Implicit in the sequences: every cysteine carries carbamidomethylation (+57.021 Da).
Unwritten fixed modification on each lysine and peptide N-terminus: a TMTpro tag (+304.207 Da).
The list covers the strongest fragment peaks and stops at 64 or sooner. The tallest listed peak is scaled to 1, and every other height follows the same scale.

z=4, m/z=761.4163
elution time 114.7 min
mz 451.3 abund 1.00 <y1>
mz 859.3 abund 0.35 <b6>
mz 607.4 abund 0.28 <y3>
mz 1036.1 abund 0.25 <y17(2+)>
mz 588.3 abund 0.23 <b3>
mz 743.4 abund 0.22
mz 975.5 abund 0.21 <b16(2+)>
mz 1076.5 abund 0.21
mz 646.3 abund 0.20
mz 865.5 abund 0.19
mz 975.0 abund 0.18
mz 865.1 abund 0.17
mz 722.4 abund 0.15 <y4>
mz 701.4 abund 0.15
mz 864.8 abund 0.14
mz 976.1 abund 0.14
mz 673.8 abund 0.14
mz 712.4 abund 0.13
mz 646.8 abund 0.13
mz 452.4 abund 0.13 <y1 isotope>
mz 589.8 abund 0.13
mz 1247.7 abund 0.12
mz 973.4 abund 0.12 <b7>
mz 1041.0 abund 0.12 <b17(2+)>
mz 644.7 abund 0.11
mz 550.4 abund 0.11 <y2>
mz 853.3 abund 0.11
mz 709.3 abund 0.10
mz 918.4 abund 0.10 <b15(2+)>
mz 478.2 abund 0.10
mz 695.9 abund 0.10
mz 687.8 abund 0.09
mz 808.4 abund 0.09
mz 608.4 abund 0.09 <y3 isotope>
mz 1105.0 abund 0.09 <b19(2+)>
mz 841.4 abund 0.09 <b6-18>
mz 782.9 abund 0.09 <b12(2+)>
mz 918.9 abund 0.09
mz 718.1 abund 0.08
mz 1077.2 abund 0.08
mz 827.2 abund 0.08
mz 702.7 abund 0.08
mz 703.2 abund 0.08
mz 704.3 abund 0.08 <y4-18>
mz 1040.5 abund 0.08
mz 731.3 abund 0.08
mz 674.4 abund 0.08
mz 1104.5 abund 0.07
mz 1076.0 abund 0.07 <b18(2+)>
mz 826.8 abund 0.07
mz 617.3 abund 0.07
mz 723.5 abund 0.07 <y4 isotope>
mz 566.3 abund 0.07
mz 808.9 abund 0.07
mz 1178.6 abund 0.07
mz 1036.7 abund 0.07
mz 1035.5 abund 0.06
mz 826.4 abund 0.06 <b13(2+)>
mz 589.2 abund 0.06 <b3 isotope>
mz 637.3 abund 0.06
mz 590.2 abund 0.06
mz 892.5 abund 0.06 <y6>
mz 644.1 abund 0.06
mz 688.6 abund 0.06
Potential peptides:
1. APDPSSNPYLAFSALLMAGLDGVK (0.90)
PTMs: only the fixed ones | Chemical formula: C126[13C]14H222N28[15N]4O40S | Monoisotopic mass: 3041.6393 Da | Precursor mass error: -1.0 ppm | Share of listed intensity explained: 46% | Bond coverage: 14 of 23 | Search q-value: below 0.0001 | Species: Streptomyces formicae | Neutral mass: 3041.636 Da

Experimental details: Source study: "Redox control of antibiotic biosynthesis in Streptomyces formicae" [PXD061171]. The sample was obtained from Streptomyces formicae. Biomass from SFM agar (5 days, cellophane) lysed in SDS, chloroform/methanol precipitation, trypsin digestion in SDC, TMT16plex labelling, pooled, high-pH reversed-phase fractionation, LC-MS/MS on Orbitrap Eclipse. Experimental condition: material: whole-cell biomass; medium: SFM agar; time: 5 days growth. The peptides come from proteins digested with trypsin. Acquisition details: instrument Orbitrap Eclipse, fragmentation CID. Expect fragment mass errors of up to 0.5 m/z.